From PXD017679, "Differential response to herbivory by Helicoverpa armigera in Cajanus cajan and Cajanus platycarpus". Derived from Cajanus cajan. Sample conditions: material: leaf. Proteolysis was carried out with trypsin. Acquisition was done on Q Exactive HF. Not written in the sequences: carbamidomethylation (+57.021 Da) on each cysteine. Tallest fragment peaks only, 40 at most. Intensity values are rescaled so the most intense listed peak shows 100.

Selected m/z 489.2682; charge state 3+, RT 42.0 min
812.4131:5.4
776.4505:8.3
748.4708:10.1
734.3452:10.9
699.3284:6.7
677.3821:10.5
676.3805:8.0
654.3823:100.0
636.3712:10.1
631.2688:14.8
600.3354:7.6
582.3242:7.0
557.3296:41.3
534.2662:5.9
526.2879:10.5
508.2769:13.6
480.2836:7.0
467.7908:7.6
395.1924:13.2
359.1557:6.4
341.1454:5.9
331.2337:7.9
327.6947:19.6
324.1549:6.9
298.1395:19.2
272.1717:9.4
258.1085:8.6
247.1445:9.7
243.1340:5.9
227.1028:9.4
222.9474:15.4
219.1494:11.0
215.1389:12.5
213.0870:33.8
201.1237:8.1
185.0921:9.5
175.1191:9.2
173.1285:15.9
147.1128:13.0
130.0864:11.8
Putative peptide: LKQETPDPPEALK (0.90)
Mods: none
Calculated mass: 1464.7824 Da
Matched intensity: 64%
Residues the ladder does not order: L1-T5, P6-D7, P9-E10, A11-L12
Matched peaks: 130.0864 [y1-NH3], 147.1128 [y1], 185.0921 [int. PD-CO], 213.0870 [int. PD], 227.1028 [int. PE], 258.1085 [int. QE], 298.1395 [int. PEA], 324.1549 [int. PPE], 327.6947 [y6++], 331.2337 [y3], 341.1454 [int. QET-H2O], 359.1557 [int. QET], 395.1924 [int. PPEA], 508.2769 [int. PPEAL], 557.3296 [y5], 582.3242 [b5-H2O], 600.3354 [b5], 636.3712 [y6-H2O], 654.3823 [y6], 812.4131 [b7]